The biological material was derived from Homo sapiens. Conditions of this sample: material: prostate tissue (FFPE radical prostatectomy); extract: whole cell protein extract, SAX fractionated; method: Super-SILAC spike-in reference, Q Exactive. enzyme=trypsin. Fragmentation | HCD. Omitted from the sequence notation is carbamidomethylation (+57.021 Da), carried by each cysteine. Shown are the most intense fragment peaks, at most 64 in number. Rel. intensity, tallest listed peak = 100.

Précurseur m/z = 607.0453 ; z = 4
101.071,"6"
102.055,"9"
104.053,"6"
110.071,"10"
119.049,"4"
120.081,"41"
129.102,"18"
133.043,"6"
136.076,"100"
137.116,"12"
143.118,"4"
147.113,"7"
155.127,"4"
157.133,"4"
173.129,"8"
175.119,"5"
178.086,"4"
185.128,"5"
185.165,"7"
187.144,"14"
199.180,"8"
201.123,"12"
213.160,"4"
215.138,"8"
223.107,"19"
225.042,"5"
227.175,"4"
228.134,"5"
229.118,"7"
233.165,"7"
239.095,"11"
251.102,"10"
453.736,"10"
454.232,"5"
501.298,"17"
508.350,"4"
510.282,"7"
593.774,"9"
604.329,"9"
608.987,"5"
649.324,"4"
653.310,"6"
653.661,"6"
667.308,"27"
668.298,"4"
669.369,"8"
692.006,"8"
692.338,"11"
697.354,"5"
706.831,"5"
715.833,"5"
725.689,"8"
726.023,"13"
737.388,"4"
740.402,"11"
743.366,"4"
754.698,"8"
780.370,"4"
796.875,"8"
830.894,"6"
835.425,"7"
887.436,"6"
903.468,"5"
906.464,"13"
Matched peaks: 175.12 [y1 +R], 835.43 [y6], 906.46 [y7 +A], 453.74 [y7^2], 510.28 [y8^2 +I], 649.32 [y10^2 +DY], 706.83 [y11^2 +D], 780.37 [y12^2 +F], 830.89 [y13^2 +T], 887.44 [y14^2 +I], 653.66 [y16^3 +GK], 692.01 [y17^3 +N[Deamidated]], 725.69 [y18^3 +T], 754.70 [y19^3 +S], 251.10 [b2 +YS], 223.11 [a2], 157.13 [internal IA-CO], 185.13 [internal IA], 187.14 [internal IT-CO], 215.14 [internal IT], 120.08 [imm. F], 133.04 [imm. C(cam)], 136.08 [imm. Y], 692.34 [y17^3 iso1], 726.02 [y18^3 iso1]
Best candidate: YSTN[Deamidated]GKITFDDYIACCVKLR (0.98)
Modified residues: deamidation on N4
Molecular formula: C106H165N27O34S2
Calculated mass: 2424.1454 Da
Matched intensity: 52%
Bonds covered: 13 of 19
Source protein: Sorcin (SRI, P30626)
Species: Homo sapiens
Order not fixed by the main ion series: G5-K6, D11-Y12, C15-L19